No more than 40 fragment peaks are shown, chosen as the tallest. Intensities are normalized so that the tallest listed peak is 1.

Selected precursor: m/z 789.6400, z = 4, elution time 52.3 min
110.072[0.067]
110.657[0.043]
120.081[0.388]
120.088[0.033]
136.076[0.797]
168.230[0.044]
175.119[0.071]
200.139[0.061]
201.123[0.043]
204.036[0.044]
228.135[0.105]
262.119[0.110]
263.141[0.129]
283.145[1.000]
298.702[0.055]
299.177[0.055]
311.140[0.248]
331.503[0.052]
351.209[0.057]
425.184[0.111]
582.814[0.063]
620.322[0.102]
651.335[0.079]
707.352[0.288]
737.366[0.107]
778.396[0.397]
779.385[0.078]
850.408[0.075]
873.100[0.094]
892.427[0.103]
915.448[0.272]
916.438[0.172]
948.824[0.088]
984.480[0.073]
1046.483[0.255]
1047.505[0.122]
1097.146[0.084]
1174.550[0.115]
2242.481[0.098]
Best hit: YFNLASQGGHILAFYN(deam)LAQMHASGTGVMR
Estimated confidence: high, 85%
Competing matches: -
PTMs: deamidation on N16 | Error: +6.1 ppm | Intensity explained: 75% | Cleavages seen: 12 of 28 | From protein: Protein sel-1 homolog 1 (SEL1L, Q9UBV2) | Organism: Homo sapiens
Annotated peaks: 110.072 is immonium H; 120.081 is immonium F; 136.076 is immonium Y; 175.119 is y1; 200.139 is int. NL-CO; 228.135 is int. NL; 262.119 is int. FN; 283.145 is a2; 311.140 is b2; 425.184 is b3; 620.322 is y6; 651.335 is b12++; 707.352 is y7; 778.396 is y8; 892.427 is y16++; 915.448 is y9; 984.480 is y18++; 1046.483 is y10; 1174.550 is y11

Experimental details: Sample from Homo sapiens. Peptides were produced with trypsin as the protease. Precursor fragmentation: HCD.